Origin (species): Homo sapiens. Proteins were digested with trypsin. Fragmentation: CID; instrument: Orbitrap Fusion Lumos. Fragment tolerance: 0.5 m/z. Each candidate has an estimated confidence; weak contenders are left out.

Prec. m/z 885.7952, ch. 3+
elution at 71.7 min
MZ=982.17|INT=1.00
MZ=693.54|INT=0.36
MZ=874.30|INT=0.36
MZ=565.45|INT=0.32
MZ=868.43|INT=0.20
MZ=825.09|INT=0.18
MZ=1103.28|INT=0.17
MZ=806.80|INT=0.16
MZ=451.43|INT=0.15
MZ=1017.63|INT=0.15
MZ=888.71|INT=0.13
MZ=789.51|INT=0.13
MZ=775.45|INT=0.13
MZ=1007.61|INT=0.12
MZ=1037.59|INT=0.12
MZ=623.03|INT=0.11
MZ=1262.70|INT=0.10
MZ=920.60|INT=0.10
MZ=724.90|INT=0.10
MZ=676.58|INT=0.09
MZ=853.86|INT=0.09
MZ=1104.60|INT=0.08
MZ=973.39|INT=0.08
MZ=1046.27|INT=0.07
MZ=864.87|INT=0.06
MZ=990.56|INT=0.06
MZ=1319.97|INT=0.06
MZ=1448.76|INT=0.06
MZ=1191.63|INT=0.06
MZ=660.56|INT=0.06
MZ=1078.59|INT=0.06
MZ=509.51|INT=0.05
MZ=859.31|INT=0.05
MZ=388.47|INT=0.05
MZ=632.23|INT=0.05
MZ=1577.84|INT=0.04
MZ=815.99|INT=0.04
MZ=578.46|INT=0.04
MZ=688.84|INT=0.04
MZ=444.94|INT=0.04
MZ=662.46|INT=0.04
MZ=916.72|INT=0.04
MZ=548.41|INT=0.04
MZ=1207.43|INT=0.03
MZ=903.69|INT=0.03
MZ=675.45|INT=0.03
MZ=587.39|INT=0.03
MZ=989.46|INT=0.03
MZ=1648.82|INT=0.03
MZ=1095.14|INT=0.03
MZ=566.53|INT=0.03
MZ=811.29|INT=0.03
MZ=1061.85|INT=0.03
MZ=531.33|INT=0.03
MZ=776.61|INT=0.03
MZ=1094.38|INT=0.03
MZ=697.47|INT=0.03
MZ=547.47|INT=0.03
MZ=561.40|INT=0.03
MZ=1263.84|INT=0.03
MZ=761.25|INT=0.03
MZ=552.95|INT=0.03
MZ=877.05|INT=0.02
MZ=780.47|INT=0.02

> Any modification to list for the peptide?
Yes, it bears a TMTpro tag on the N-terminus and a TMTpro tag on K20.

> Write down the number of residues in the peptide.
Number of residues: 20.

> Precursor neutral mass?
From (m/z − 1.00728) × 3 we get 2654.364 Da.

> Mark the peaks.
451.43,y1 +K[+304.2071]
565.45,y2 +N
693.54,y3 +Q
920.60,y5 +NL
1007.61,y6 +S
1078.59,y7 +A
697.47,y10++ +GEE
662.46,b4
775.45,b5 +L
888.71,b6 +I
1017.63,b7 +E
1104.60,b8 +S
1191.63,b9 +S
1262.70,b10 +A
660.56,b11++ +G
1448.76,b12 +E
724.90,b12++
1577.84,b13 +E
1648.82,b14 +A
825.09,b14++
868.43,b15++ +S
982.17,b17++ +NL
548.41,y2-NH3
675.45,y3-H2O
903.69,y5-NH3
623.03,b10-H2O++
780.47,b13-H2O++
815.99,b14-H2O++
789.51,b13++ or y4-NH3
1103.28,b19++ or y18-H2O++
566.53,y2 isotope
1263.84,b10 isotope

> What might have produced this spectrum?
[+304.2071]-AGNDLIESSAGEEASNLQNK[+304.2071] (0.99)